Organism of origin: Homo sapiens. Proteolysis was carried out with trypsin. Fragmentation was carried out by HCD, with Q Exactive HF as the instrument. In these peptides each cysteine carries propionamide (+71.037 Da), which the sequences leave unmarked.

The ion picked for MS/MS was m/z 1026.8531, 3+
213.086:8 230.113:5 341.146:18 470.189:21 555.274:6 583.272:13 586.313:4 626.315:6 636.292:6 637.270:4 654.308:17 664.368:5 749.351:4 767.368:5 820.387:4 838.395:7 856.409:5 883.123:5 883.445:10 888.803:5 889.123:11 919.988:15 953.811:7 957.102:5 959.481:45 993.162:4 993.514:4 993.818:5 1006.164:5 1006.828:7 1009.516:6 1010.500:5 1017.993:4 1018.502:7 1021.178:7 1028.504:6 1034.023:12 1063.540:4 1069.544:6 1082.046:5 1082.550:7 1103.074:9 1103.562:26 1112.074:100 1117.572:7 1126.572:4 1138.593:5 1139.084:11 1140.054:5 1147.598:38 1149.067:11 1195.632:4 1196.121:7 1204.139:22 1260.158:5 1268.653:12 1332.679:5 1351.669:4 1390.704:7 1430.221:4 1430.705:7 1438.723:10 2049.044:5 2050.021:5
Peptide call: TTPDQELAPASEPVWERPWSVEEIRR
Match confidence: 90%
Bonds covered: 11 of 25; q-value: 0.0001; Protein: WASH complex subunit 2A (WASHC2A, Q641Q2); Neutral mass: 3077.537 Da; Order not shown by the fragments: P3-D4, A10-E12, P13-E16, P18-R26
Peaks accounted for: y9++ at 586.313, y10++ +R at 664.368, y14++ at 919.988, y17++ +ASE at 1063.540, y18++ +P at 1112.074, y19++ +A at 1147.598, y20++ +L at 1204.139, y21++ +E at 1268.653, y22++ +Q at 1332.679, y24++ +PD at 1438.723, y24+++ at 959.481, y25+++ +T at 993.162, b8 at 856.409, y18-H2O++ at 1103.074, y18-NH3++ at 1103.562, y19-H2O++ at 1138.593, y19-NH3++ at 1139.084, y20-NH3++ at 1195.632, y21-NH3++ at 1260.158, y24-NH3++ at 1430.221, b7-H2O at 767.368, b8-H2O at 838.395, p-NH3+++ at 1021.178, int(PD) at 213.086, int(PDQ) at 341.146, int(PDQE) at 470.189, int(PDQEL) at 583.272, int(PDQELA) at 654.308